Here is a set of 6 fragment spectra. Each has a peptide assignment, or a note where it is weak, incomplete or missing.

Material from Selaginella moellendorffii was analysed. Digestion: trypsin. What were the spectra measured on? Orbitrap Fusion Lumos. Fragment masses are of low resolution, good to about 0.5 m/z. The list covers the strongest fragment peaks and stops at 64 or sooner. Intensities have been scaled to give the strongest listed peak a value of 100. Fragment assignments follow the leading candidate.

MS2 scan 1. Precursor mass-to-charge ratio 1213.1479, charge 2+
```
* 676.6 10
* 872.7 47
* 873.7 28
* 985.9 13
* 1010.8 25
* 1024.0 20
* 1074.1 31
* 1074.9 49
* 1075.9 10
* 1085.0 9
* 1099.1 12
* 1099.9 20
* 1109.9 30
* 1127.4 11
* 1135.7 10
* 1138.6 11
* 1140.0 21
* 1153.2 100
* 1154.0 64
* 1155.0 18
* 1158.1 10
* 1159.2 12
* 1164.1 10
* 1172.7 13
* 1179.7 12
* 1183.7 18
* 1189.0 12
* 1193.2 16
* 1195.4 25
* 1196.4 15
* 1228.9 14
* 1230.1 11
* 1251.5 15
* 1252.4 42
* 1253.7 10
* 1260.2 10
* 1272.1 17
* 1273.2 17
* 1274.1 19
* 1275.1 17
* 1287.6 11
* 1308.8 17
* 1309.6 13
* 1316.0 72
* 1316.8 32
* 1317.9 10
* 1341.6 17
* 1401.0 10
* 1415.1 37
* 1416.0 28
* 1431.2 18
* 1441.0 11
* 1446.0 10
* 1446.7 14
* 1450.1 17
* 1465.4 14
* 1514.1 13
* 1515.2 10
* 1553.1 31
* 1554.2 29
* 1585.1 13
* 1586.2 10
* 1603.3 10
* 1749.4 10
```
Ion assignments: 676.6 y6, 872.7 y8, 985.9 y9, 1099.9 y10, 1228.9 y11, 1316.0 y12, 1415.1 y13, 1514.1 y14, 1585.1 y15, 1010.8 b10, 1109.9 b11, 1553.1 b15, 1749.4 b17, 873.7 y8 iso1, 1230.1 y11 iso1, 1316.8 y12 iso1, 1416.0 y13 iso1, 1515.2 y14 iso1, 1554.2 b15 iso1, 1586.2 y15 iso1
Top candidate: VVGDQVLEAVVSENLPVLATDEK via the M+1 peak
Posterior probability: 0.70
Other contenders: AIGDQILEAVVSENLPVLATDEK via the M+1 peak (0.20)

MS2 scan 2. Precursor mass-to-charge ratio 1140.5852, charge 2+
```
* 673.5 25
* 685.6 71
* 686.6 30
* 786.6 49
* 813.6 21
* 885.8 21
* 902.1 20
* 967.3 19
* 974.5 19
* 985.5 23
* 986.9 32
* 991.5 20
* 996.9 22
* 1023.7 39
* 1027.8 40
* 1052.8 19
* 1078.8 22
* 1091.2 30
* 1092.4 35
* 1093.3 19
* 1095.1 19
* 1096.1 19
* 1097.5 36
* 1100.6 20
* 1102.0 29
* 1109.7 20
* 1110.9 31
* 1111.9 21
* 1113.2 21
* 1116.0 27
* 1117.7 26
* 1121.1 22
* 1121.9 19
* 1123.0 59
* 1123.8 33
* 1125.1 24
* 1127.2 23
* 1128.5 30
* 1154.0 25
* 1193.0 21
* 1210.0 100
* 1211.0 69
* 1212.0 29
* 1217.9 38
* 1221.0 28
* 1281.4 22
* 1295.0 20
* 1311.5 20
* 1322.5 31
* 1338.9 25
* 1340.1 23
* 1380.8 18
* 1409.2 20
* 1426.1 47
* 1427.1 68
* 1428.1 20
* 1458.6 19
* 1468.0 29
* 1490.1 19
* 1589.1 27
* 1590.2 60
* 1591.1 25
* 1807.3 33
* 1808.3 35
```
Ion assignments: 685.6 y6, 813.6 y7, 1210.0 y12, 1338.9 y13, 1426.1 y14, 1589.1 y15, 1807.3 b17, 1193.0 y12-NH3, 673.5 b6-H2O, 1052.8 b9-H2O, 1109.7 b10-H2O, 686.6 y6 iso1, 1211.0 y12 iso1, 1340.1 y13 iso1, 1808.3 b17 iso1
Top candidate: AYLETLYSEGPGNAKPDNVLK via the M+1 peak
Posterior probability: 0.50
Other contenders: AYLETLYSEGPGN(deam)AKPDNVLK (0.45)

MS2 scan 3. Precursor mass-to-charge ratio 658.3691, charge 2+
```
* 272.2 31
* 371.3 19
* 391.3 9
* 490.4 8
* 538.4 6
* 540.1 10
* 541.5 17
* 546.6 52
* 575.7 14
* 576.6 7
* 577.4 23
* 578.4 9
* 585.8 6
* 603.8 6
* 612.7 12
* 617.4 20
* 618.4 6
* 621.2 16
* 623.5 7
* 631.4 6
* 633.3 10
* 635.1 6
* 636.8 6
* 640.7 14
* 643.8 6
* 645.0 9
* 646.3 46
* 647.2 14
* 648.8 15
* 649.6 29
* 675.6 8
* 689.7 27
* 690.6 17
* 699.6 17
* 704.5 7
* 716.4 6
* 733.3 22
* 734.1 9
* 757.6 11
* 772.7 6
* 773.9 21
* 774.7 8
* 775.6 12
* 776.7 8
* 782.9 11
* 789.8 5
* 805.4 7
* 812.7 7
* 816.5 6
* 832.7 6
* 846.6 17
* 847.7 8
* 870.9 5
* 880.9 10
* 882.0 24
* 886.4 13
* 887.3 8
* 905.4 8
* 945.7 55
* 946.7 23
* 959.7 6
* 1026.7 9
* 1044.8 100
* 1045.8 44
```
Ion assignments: 272.2 y3, 371.3 y4, 541.5 y6, 612.7 y7, 699.6 y8, 959.7 y10, 617.4 b5, 704.5 b6, 775.6 b7, 945.7 b9, 1044.8 b10, 757.6 b7-H2O, 1026.7 b10-H2O, 846.6 y9 or b8, 649.6 prec-H2O(2+), 618.4 b5 iso1, 946.7 b9 iso1, 1045.8 b10 iso1
Top candidate: EVQIFSAAVVPVG
Posterior probability: 0.98
Theoretical neutral mass: 1314.7184 Da
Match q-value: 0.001

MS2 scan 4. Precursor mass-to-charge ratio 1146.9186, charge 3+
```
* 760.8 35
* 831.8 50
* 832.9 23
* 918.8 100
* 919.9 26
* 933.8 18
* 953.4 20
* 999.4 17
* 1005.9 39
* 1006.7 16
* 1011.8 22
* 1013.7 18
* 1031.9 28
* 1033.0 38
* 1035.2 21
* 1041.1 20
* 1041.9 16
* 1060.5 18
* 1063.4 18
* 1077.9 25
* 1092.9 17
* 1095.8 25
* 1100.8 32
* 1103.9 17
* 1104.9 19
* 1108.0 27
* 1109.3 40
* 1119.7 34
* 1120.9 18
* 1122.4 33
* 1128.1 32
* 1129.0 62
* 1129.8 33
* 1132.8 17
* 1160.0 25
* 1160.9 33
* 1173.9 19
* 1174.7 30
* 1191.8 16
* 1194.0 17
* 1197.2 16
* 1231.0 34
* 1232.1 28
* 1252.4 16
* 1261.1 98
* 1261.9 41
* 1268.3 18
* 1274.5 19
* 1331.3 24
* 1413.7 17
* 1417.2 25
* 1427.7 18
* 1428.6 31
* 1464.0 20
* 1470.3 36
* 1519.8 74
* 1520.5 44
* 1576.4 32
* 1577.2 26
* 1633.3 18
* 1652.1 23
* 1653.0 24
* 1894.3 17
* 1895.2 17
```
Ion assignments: 760.8 y6, 831.8 y7, 918.8 y8, 1031.9 y9, 1160.0 y10, 1231.0 y11, 1173.9 y22(2+), 1261.1 b24(2+), 1413.7 b27(2+), 1470.3 b28(2+), 1519.8 b29(2+), 1576.4 b30(2+), 1633.3 b31(2+), 1174.7 b11-H2O, 1252.4 b24-H2O(2+), 1331.3 b26-H2O(2+), 832.9 y7 iso1, 919.9 y8 iso1, 1232.1 y11 iso1
Top candidate: TDLTSEQ(deam)TESVTDMLLEGADAAQISAFLVLLR
Posterior probability: 0.30
Other contenders: TDLTSEQTESVTDMLLEGADAAQ(deam)ISAFLVLLR (0.30)

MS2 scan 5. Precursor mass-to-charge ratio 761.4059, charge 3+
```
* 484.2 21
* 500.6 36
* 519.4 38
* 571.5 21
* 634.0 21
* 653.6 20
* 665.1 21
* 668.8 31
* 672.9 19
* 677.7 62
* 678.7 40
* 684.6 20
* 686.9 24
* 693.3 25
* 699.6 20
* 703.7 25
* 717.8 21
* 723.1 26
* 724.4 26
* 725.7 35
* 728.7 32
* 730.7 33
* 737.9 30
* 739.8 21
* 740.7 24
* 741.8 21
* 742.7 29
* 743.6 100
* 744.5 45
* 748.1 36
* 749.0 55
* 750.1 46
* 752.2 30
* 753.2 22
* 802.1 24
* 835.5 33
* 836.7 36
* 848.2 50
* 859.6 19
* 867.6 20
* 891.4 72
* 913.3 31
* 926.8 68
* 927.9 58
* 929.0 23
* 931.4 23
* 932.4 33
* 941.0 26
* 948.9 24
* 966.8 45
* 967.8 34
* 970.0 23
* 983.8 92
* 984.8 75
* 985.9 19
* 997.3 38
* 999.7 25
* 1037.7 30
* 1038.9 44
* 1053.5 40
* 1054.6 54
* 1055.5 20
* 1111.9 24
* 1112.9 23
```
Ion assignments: 730.7 y6, 926.8 y8, 983.8 y9, 1111.9 y10, 723.1 y13(2+), 835.5 b7, 966.8 b8, 1037.7 b9, 677.7 b12(2+), 1053.5 b19(2+), 967.8 b8 iso1
Top candidate: QIFFEAVMAMQGPVESLLIR via the M+3 peak
Posterior probability: 0.55

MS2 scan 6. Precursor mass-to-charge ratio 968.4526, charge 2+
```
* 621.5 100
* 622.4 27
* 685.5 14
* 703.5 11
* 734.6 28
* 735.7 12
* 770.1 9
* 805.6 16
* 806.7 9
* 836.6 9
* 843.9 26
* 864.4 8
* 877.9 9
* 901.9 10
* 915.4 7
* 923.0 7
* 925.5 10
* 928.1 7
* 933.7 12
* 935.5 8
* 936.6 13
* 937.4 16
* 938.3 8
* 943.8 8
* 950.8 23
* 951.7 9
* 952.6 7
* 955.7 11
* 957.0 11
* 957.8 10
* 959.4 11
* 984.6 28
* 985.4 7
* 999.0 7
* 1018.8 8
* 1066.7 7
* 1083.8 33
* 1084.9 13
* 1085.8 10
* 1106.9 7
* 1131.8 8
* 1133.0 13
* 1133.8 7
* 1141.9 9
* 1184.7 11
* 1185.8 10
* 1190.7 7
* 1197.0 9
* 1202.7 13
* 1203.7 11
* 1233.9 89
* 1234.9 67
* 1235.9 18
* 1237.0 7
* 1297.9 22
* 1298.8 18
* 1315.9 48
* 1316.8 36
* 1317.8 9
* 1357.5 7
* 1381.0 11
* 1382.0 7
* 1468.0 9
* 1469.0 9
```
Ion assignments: 621.5 y5, 734.6 y6, 805.6 y7, 1233.9 y10, 1381.0 y11, 1468.0 y12, 770.1 y13(2+), 843.9 y14(2+), 703.5 b6, 1131.8 b9, 1202.7 b10, 1315.9 b11, 685.5 b6-H2O, 1184.7 b10-H2O, 1297.9 b11-H2O, 622.4 y5 iso1, 735.7 y6 iso1, 806.7 y7 iso1, 1185.8 b10-H2O iso1, 1203.7 b10 iso1, 1234.9 y10 iso1, 1298.8 b11-H2O iso1, 1316.8 b11 iso1, 1382.0 y11 iso1, 1469.0 y12 iso1
Top candidate: SYFASM(ox)PW(diox)LALPFSDR
Posterior probability: 0.75